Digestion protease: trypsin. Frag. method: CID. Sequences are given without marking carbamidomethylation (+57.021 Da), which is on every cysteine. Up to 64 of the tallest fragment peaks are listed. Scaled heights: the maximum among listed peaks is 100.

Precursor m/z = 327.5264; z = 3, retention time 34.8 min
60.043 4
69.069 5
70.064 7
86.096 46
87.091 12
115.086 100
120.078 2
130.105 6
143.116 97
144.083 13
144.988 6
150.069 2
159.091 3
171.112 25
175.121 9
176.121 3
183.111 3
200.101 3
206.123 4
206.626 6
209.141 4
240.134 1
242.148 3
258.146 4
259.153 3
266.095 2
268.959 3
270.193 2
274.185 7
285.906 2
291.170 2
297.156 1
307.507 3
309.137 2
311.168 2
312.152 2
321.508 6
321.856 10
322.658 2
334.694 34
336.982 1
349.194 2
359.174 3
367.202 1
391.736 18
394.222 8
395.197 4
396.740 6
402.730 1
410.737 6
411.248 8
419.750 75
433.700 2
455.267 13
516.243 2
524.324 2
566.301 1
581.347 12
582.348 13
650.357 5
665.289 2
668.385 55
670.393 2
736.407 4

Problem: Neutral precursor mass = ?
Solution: Subtract 1.00728 from the m/z and multiply the result by 3: 979.557 Da.

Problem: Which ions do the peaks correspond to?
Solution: 175.121: y(1)+ +R, 274.185: y(2)+ +V, 411.248: y(3)+ +H, 206.123: y(3)++, 524.324: y(4)+ +L, 581.347: y(5)+ +G, 668.385: y(6)+ +S, 334.694: y(6)++, 419.750: y(8)++ +GI, 455.267: y(9)++ +A, 200.101: b(3)+ +AAG, 394.222: y(3)-NH3+, 410.737: y(8)-H2O++, 115.086: a(2)+, 321.856: p-NH3+++, 143.116: internal GI-CO, 171.112: internal GI, 240.134: internal GIS-H2O, 242.148: internal AGI, 258.146: internal GIS, 86.096: imm. L/I

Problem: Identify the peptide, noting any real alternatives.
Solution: AAGISGLHVR
Certainty: 99%

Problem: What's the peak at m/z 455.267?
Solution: The peak at m/z 455.267 is the ion y(9)++, which here means the last 9 residues (AGISGLHVR), charge 2+.

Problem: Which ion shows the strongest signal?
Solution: m/z 115.086 is identified as a(2)+, representing the first 2 residues (AA), charge 1+, minus CO.

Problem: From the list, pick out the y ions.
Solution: y1, y2, y3, y4, y5, y6, y8 and y9.